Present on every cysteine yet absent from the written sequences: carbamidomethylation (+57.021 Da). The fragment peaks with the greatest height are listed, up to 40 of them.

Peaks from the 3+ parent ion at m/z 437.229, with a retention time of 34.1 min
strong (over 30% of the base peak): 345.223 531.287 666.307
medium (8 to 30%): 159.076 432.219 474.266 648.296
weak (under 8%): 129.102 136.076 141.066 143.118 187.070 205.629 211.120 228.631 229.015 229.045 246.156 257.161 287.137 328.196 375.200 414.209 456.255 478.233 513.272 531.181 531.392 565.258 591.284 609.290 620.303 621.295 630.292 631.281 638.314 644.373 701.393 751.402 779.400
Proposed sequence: KYETSGIGEARV
Reliability: near certain, 99%
Molecular formula: C56H92N16O20; Matched intensity: 72%; Protein match: Syntaxin-binding protein 1 (STXBP1, P61764); Protein positions: 265-276; Organism: Homo sapiens; Precursor neutral mass: 1308.665 Da; Stretches of unproven order: K1-S5, A10-V12
Identified fragments: [(136.08, "immonium Y"), (159.08, "int(GE-28)"), (187.07, "int(GE)"), (228.63, "y4-18^2"), (257.16, "y2-17"), (328.20, "y3-17"), (345.22, "y3"), (414.21, "int(GEAR)"), (456.26, "y4-18"), (474.27, "y4"), (513.27, "y5-18"), (531.29, "y5"), (609.29, "b5"), (638.31, "a6"), (644.37, "y6"), (648.30, "b6-18"), (666.31, "b6"), (701.39, "y7")]

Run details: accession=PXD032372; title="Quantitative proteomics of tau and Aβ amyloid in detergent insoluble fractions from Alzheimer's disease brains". The origin of the sample is Homo sapiens. Sample details: material: frontal cortex; clinical group: Alzheimer's disease. The protease here was Lys-N. The instrument in this experiment was Orbitrap Eclipse; ions were fragmented by HCD.